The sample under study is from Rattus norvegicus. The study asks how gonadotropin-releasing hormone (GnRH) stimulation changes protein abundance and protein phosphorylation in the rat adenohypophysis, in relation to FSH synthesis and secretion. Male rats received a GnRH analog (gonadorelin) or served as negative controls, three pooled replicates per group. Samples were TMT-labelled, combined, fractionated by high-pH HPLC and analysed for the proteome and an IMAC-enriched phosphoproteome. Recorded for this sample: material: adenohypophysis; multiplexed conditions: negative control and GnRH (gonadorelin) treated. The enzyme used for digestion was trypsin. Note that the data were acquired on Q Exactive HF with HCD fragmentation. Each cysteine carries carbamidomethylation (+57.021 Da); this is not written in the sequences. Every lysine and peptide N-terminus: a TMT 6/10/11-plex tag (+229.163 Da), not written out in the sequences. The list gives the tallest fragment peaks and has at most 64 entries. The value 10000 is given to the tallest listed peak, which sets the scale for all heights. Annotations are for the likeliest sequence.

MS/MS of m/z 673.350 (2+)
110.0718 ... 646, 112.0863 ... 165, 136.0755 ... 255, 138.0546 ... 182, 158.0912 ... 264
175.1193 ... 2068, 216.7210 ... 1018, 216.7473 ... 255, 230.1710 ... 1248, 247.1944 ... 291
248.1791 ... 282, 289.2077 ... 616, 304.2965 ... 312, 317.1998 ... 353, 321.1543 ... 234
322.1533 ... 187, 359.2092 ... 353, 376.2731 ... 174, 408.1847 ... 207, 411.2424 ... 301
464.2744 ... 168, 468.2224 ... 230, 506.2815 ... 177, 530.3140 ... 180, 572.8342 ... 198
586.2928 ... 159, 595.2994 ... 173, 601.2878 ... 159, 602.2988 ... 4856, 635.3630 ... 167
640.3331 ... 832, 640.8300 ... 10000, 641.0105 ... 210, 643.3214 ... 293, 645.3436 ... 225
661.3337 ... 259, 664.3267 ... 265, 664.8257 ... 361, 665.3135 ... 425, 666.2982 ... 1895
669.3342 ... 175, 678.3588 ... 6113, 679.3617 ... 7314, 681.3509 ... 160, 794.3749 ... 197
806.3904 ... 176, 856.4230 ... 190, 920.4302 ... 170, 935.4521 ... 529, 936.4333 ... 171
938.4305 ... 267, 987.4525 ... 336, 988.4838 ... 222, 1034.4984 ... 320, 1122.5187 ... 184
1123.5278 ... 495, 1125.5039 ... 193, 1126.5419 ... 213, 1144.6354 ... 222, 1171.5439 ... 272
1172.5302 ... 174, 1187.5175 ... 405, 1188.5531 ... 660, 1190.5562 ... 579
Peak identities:
- 175.1193: y(1)
- 411.2424: y(3)
- 987.4525: y(7)
- 359.2092: b(1)
- 506.2815: b(2)
- 669.3342: b(3)
- 806.3904: b(4)
- 935.4521: b(5)
- 468.2224: b(5)²⁺
- 1034.4984: b(6)
- 1171.5439: b(7)
- 586.2928: b(7)²⁺
- 158.0912: y(1)-NH3
- 664.3267: prec-H2O²⁺
- 664.8257: prec-NH3²⁺
- 110.0718: H immonium
- 112.0863: R-NH3 immonium
- 136.0755: Y immonium
Potential peptides:
#1 EFYHEVHR, probability 80%
Observed mass: 1344.685 Da